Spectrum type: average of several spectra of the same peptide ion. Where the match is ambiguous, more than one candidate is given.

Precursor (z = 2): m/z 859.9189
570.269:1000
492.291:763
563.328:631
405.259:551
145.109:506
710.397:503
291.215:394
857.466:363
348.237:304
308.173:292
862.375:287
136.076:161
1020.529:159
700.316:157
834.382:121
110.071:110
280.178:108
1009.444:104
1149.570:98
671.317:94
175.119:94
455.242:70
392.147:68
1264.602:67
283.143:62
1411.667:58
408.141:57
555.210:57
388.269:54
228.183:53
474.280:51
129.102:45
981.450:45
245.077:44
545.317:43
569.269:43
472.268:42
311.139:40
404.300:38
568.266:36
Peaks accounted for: {"291.215": "y(1)", "348.237": "y(2)", "405.259": "y(3)", "492.291": "y(4)", "563.328": "y(5)", "710.397": "y(6)", "857.466": "y(7)", "1020.529": "y(8)", "1149.570": "y(9)", "1264.602": "y(10)", "1411.667": "y(11)", "308.173": "b(1)", "455.242": "b(2)", "570.269": "b(3)", "862.375": "b(5)", "1009.444": "b(6)", "474.280": "y(4)-H2O", "545.317": "y(5)-H2O", "280.178": "a(1)", "834.382": "a(5)", "981.450": "a(6)", "245.077": "internal-DE", "283.143": "internal-YF-CO", "311.139": "internal-YF", "392.147": "internal-FDE", "408.141": "internal-DEY", "555.210": "internal-FDEY", "136.076": "Y immonium", "145.109": "tag ion"}
Potential peptides:
#1 [iTRAQ4plex]-YFDEYFFASGGK[iTRAQ4plex], probability 99%
Matched intensity: 90% | Bond coverage: 11 of 11 | Organism: Plasmodium falciparum

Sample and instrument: Sample organism: Plasmodium falciparum. Fragmented by HCD.